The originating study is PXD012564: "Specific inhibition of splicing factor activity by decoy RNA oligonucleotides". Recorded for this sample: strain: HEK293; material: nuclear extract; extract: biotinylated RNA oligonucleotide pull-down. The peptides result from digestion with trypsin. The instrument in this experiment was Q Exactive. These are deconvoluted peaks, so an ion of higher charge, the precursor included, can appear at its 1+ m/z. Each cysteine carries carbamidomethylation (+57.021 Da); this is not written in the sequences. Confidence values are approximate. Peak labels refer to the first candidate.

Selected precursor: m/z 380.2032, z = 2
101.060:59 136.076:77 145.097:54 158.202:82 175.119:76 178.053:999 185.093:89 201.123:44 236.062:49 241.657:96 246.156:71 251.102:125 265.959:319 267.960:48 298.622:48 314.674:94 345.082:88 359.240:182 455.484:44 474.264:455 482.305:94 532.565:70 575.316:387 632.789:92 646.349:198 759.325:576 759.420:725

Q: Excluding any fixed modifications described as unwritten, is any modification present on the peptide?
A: Yep: acetylation on the N-terminus.

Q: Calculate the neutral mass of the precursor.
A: Neutral mass = 2 × (m/z − 1.00728) = 758.392 Da.

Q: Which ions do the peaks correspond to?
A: 175.119: y1; 246.156: y2; 359.240: y3; 474.264: y4; 575.316: y5; 646.349: y6; 185.093: b2; 314.674: y6-H2O++

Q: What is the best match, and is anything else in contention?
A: [Acetyl]-AATDIAR
How sure: secure
Alternatives: none

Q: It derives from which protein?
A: Septin-6 (SEPTIN6, Q14141), residues 2 to 8.

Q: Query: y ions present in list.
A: y1, y2, y3, y4, y5 and y6.

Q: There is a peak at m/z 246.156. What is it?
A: The peak at m/z 246.156 is assigned to y2, which represents the last 2 residues (AR), charge 1+.

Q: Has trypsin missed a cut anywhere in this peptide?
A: Zero.